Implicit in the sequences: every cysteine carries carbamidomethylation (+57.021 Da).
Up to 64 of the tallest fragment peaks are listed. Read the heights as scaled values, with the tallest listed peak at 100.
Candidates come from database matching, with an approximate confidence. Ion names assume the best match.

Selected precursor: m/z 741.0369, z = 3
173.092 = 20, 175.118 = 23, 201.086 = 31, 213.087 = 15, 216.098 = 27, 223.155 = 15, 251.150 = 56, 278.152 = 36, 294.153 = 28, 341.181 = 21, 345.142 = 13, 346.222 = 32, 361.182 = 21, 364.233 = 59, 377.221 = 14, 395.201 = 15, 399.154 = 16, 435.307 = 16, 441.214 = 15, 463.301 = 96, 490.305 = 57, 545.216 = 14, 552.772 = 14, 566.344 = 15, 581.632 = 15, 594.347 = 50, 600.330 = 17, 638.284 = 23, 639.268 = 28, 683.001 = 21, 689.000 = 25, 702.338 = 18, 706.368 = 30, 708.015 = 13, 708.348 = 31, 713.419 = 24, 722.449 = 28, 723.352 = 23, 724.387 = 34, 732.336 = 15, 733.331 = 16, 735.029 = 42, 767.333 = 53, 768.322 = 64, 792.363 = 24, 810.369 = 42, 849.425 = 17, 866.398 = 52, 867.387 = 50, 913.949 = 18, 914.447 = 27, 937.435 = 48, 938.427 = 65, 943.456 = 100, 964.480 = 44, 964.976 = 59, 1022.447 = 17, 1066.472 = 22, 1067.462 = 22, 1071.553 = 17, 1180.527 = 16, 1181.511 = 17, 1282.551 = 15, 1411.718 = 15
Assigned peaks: y2 at 278.152; y3 at 441.214; y7 at 943.456; y8 at 1071.553; y9++ at 600.330; y11 at 1411.718; y11++ at 706.368; y14++ at 849.425; y15++ at 913.949; y16++ at 964.480; y17+++ at 689.000; y18+++ at 708.015; b3 at 294.153; b4 at 395.201; b8 at 810.369; b10 at 1022.447; b8-H2O at 792.363; prec-H2O+++ at 735.029; int PDK at 341.181; y18+++ 13C at 708.348; y15++ 13C at 914.447; y16++ 13C at 964.976
Peptide call: VGHTETGQPDKKPEIYYMK (99%)
Formula: C99H153N25O31S | Calculated mass: 2220.0885 Da | Intensity explained: 34% | Backbone bonds with an ion: 11 of 18 | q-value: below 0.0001 | Stretches of unproven order: T6-Q8, P9-D10, P13-Y16, M18-K19
Looks chimeric with: AETNEAVEYNGER (2+), giving y1 at 175.118; b2 at 201.086; y3 at 361.182; b5 at 545.216; y5 at 638.284; y6 at 767.333; y7 at 866.398; y8 at 937.435; y9 at 1066.472

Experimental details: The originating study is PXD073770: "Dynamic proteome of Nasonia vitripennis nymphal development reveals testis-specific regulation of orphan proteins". Derived from Nasonia vitripennis. The sample was digested using trypsin. MS used: Q Exactive HF.